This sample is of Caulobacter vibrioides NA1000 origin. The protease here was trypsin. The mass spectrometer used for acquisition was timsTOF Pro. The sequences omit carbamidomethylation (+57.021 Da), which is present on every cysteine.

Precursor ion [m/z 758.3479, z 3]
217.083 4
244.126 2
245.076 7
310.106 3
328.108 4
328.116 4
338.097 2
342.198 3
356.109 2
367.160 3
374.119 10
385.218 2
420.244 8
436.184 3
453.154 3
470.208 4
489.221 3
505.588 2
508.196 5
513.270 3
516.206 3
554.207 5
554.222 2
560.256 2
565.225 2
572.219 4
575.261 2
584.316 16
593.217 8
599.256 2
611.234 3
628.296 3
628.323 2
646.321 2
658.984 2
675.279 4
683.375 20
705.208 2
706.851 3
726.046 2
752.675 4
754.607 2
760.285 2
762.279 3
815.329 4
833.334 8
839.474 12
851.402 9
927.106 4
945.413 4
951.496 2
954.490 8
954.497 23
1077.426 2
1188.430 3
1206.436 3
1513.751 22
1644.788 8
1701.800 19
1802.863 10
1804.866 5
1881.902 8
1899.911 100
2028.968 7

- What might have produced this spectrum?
  EDEPTGMTSEELDGVVAQTHK
Probability correct: 99%

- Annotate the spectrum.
  385.218 y3
513.270 y4
584.316 y5
683.375 y6
342.198 y6(2+)
839.474 y8
420.244 y8(2+)
954.497 y9
706.851 y13(2+)
1513.751 y14
1644.788 y15
1701.800 y16
851.402 y16(2+)
1802.863 y17
1899.911 y18
2028.968 y19
245.076 b2
374.119 b3
572.219 b5
760.285 b7
1206.436 b11
1881.902 y18-H2O
356.109 b3-H2O
453.154 b4-H2O
554.207 b5-H2O
611.234 b6-H2O
1188.430 b11-H2O
217.083 a2
752.675 precursor-NH3(3+)

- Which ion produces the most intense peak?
  m/z 1899.911: y18, the last 18 residues (PTGMTSEELDGVVAQTHK), charge 1+.

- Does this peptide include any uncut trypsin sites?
  It has none.

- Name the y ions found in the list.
  y3, y4, y5, y6, y8, y9, y13, y14, y15, y16, y17, y18 and y19.